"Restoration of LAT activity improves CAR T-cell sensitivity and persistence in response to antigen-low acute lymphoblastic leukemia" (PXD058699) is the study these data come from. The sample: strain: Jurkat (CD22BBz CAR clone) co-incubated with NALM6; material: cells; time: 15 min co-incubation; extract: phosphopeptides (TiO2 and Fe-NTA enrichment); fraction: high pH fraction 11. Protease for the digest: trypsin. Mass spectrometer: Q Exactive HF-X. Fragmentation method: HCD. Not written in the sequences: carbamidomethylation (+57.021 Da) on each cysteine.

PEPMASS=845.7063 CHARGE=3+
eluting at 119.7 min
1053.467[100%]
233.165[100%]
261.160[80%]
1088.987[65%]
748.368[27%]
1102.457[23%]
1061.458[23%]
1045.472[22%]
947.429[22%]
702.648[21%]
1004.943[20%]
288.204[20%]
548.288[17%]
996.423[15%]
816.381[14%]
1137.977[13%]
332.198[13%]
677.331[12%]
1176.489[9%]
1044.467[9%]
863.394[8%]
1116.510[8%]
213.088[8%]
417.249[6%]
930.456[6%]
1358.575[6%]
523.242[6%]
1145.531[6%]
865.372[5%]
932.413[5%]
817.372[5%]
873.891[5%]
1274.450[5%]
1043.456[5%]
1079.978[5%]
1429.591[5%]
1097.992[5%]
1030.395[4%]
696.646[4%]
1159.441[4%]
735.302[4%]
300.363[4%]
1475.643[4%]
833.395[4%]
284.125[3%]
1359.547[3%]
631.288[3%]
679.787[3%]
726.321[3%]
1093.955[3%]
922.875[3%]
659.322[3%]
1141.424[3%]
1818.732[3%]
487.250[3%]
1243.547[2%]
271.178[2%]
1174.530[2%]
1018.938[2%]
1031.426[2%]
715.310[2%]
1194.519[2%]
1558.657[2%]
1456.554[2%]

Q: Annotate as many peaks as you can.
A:
288.204,y2 +LR
417.249,y3 +E
548.288,y4 +M
677.331,y5 +E
748.368,y6 +A
863.394,y7 +D
1030.395,y8 +S(+79.97)
1159.441,y9 +E
865.372,y13(2+)
922.875,y14(2+) +D
996.423,y15(2+) +F
1102.457,y17(2+) +PD
735.302,y17(3+)
1137.977,y18(2+) +A
1194.519,y19(2+) +L
261.160,b2 +FL
332.198,b3 +A
271.178,y2-NH3
659.322,y5-H2O
932.413,y8-H3PO4
1061.458,y9-H3PO4
1141.424,y9-H2O
1176.489,y10-H3PO4
1475.643,y12-H3PO4
816.381,y13-H3PO4(2+)
873.891,y14-H3PO4(2+)
947.429,y15-H3PO4(2+)
1004.943,y16-H3PO4(2+)
1053.467,y17-H3PO4(2+)
1088.987,y18-H3PO4(2+)
1145.531,y19-H3PO4(2+)
233.165,a2
213.088,int PD
284.125,int APD
631.288,int PDFDR

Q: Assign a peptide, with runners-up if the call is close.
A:
#1 FLAPDFDRWLDES(+79.97)DAEMELR 0.99